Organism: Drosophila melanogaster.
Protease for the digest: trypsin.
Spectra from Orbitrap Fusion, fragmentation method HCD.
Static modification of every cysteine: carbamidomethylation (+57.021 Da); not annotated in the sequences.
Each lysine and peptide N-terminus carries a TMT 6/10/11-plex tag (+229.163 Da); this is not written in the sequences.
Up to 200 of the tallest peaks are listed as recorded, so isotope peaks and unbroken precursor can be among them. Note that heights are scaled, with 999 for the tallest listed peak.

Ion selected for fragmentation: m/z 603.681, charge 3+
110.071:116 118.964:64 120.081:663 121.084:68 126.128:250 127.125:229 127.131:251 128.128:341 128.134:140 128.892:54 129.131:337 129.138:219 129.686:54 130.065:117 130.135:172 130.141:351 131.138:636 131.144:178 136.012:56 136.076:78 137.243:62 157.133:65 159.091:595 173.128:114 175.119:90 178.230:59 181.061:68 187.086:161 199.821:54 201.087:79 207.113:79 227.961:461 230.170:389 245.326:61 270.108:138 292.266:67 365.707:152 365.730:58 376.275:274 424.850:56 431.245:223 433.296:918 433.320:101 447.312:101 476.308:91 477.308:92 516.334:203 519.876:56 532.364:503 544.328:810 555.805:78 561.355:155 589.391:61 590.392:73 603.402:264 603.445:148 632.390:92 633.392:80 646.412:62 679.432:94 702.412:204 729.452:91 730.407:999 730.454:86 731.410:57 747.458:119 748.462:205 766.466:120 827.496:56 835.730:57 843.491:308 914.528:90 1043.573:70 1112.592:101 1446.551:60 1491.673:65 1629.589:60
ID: SNLWIAESFVGK
Chance of being right: 0.99
Next best: none
Formula: C79[13C]8H135N17[15N]2O22; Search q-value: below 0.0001; From protein: Large ribosomal subunit protein uL22m (mRpL22, Q9VXB5); Residues: 157-168
Assigned peaks: 376.28 (y1) | 433.30 (y2) | 532.36 (y3) | 679.43 (y4) | 766.47 (y5) | 431.25 (b2) | 544.33 (b3) | 730.41 (b4) | 843.49 (b5) | 914.53 (b6) | 1043.57 (b7) | 1112.59 (b8-H2O) | 516.33 (a3) | 702.41 (a4) | 201.09 (internal-AE) | 120.08 (imm(F)) | 159.09 (imm(W)) | 230.17 (whole tag) | 126.13 (reporter ion) | 127.13 (reporter ion) | 127.13 (reporter ion) | 128.13 (reporter ion) | 128.13 (reporter ion) | 129.13 (reporter ion) | 129.14 (reporter ion) | 130.14 (reporter ion) | 130.14 (reporter ion) | 131.14 (reporter ion) | 131.14 (reporter ion) | 121.08 (imm(F) 13C) | 731.41 (b4 13C)